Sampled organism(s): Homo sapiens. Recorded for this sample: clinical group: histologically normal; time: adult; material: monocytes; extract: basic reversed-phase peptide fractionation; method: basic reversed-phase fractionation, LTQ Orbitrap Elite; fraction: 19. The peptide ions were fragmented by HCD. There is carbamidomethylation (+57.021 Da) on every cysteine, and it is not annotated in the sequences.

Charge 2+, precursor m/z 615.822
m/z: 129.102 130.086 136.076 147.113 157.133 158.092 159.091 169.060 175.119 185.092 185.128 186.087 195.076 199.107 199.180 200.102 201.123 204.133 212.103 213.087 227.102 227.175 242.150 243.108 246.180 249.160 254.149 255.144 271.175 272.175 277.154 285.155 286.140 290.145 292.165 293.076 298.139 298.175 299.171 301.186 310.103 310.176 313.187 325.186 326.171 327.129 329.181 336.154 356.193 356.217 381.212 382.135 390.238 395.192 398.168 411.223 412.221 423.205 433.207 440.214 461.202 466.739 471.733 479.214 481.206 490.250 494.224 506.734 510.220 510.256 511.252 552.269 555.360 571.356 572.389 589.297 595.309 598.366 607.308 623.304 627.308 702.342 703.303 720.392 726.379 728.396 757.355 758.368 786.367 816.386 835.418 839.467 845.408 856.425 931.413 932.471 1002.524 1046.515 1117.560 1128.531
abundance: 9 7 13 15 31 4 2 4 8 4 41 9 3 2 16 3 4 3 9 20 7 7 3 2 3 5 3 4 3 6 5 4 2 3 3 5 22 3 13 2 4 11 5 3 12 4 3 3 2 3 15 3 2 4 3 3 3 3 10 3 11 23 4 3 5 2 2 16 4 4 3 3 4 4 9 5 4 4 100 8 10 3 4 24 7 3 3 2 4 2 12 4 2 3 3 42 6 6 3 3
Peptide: IANPDIPEAYK
Est. probability: 0.99
Backbone bonds with an ion: 10 of 10; From protein: Replication protein A 70 kDa DNA-binding subunit (RPA1, P27694); Precursor neutral mass: 1229.629 Da; Order not fixed by the main ion series: none
Peak annotations: 607.308: y5 | 932.471: y8 | 185.128: b2 | 157.133: a2 | 720.392: y6 | 466.739: y8++ | 298.139: PEA internal | 213.087: PD internal | 381.212: y3 | 147.113: y1 | 136.076: Imm-Y | 299.171: b3 | 835.418: y7 | 326.171: PDI internal | 310.176: y2 | 461.202: PEAY internal | 186.087: AN internal | 129.102: y1-H2O | 212.103: NP internal | 623.304: PDIPEA internal | 130.086: y1-NH3 | 227.102: PE internal | 1046.515: y9 | 589.297: y5-H2O | 158.092: AN-CO internal | 510.256: y4 | 185.092: PD-CO internal | 327.129: NPD internal | 440.214: NPDI internal | 1117.560: y10 | 411.223: IPEA internal | 552.269: PDIPE internal | 271.175: a3 | 398.168: ANPD internal | 292.165: y2-H2O | 511.252: b5 | 199.107: PE-CO internal | 494.224: b5-NH3